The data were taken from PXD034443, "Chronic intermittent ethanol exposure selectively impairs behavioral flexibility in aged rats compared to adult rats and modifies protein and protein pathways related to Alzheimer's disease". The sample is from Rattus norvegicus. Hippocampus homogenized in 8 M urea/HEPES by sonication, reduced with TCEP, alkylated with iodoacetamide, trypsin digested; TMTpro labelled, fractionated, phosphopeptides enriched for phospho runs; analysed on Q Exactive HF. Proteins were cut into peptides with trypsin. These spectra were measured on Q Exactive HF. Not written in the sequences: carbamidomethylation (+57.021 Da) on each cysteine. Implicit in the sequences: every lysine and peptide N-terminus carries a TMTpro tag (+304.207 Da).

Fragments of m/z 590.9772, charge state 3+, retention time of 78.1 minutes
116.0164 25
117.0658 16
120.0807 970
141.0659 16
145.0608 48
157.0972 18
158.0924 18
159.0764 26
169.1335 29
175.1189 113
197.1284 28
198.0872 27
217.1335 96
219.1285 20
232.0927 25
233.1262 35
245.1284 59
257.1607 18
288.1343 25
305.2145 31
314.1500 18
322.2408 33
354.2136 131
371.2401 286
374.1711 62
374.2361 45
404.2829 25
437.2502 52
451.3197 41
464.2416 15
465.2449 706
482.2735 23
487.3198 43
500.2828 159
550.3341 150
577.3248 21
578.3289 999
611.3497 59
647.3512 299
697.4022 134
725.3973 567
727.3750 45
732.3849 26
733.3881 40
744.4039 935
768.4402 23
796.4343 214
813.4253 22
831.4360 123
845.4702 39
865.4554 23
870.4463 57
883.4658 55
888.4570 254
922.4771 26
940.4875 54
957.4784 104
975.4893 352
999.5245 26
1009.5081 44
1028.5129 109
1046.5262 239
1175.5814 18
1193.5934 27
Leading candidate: CLFASGSPFEPVR
Conf.: firm
Close rivals: none
Modifications: only the fixed ones | Elemental formula: C74[13C]7H124N18[15N]2O22S | Theoretical neutral mass: 1769.9095 Da | Explained intensity: 93% | Protein match: Malic enzyme (Me2, A0A0G2K502) | Residues: 455-467 | Protein's organism: Rattus norvegicus | Observed mass: 1769.910 Da | Residues the ladder does not order: P11-V12
Peak labels:
- 117.0658: int(SG-CO)
- 120.0807: immonium F
- 141.0659: int(AS-H2O)
- 145.0608: int(SG)
- 158.0924: y1-NH3
- 159.0764: int(AS)
- 169.1335: int(PV-CO)
- 175.1189: y1
- 197.1284: int(PV)
- 217.1335: int(PF-CO)
- 232.0927: int(SGS)
- 245.1284: int(PF)
- 257.1607: y2-NH3
- 305.2145: whole tag
- 354.2136: y3-NH3
- 371.2401: y3
- 374.1711: int(PFE)
- 437.2502: a1
- 465.2449: b1
- 482.2735: y4-H2O
- 500.2828: y4
- 550.3341: a2
- 578.3289: b2
- 647.3512: y5
- 697.4022: a3
- 725.3973: b3
- 727.3750: y6-NH3
- 744.4039: y6
- 768.4402: a4
- 796.4343: b4
- 813.4253: y7-H2O
- 831.4360: y7
- 865.4554: b5-H2O
- 870.4463: y8-H2O
- 883.4658: b5
- 888.4570: y8
- 922.4771: b6-H2O
- 940.4875: b6
- 957.4784: y9-H2O
- 975.4893: y9
- 1009.5081: b7-H2O
- 1028.5129: y10-H2O
- 1046.5262: y10
- 1175.5814: y11-H2O
- 1193.5934: y11